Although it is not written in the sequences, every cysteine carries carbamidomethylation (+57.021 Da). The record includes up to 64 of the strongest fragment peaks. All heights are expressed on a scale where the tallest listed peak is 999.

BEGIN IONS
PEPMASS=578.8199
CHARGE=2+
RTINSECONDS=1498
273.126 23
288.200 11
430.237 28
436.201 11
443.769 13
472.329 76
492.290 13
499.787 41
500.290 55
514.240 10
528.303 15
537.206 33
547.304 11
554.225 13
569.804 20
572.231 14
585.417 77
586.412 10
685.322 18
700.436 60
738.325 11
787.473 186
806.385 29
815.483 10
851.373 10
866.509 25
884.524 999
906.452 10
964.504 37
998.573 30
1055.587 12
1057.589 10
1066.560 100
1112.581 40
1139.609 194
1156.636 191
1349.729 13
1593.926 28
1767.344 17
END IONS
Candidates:
* TGNPSDIALLR (99%)
Modified residues: none
Formula: C49H85N15O17
Calculated mass: 1155.6248 Da
Precursor error: +0.4 ppm
Explained intensity: 74%
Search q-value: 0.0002
Measured neutral mass: 1155.625 Da
Order taken from the database: A8-L9, L10-R11
Peaks accounted for: 884.52 [y8], 1156.64 [precursor], 787.47 [y7], 585.42 [y5], 472.33 [y4], 700.44 [y6], 499.79 [y9(2+)], 964.50 [b10-18], 998.57 [y9], 866.51 [y8-18], 273.13 [b3], 569.80 [precursor-18(2+)], 685.32 [b7], 528.30 [y10(2+)], 572.23 [b6], 554.23 [b6-18], 1055.59 [y10], 288.20 [y2]

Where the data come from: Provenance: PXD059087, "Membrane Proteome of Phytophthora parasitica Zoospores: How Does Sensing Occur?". Sample source (organism): Phytophthora nicotianae. The sample: material: zoospore flagella membrane fraction; time: zoospore stage; medium: V8 liquid medium, then 2% water agar for 7 days, zoospores released in water; extract: membrane-enriched (Mem-PER), SDS-PAGE gel band in-gel tryptic digest. The protein sample was treated with trypsin for digestion. The mass spectrometer used for acquisition was timsTOF Pro.